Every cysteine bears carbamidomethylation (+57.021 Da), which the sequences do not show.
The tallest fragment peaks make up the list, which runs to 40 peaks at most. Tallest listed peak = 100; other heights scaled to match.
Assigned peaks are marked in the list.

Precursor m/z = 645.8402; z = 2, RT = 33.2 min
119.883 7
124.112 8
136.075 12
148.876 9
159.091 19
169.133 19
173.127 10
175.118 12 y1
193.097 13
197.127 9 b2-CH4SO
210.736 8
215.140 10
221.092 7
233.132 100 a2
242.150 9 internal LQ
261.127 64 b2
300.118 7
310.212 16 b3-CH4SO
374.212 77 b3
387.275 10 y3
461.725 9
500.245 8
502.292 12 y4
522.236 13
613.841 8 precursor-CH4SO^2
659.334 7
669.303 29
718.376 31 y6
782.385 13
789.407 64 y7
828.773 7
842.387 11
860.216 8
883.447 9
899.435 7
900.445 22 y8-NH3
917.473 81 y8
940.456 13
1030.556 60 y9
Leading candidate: M[Oxidation]LLQATDDVLR, probability 0.99
Mods: oxidation on M1; Formula: C54H95N15O19S; Calculated mass: 1289.6649 Da; Precursor mass error: +0.7 ppm; Explained intensity: 69%; Bonds covered: 7 of 10; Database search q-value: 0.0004

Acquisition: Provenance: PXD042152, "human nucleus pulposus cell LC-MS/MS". The sample material stems from Homo sapiens. Sample details: material: nucleus pulposus cells; treatment: control IgG pull-down; extract: co-immunoprecipitate, SDS-PAGE in-gel digest. Enzyme: trypsin. Mass spectrometer Q Exactive, fragmentation HCD.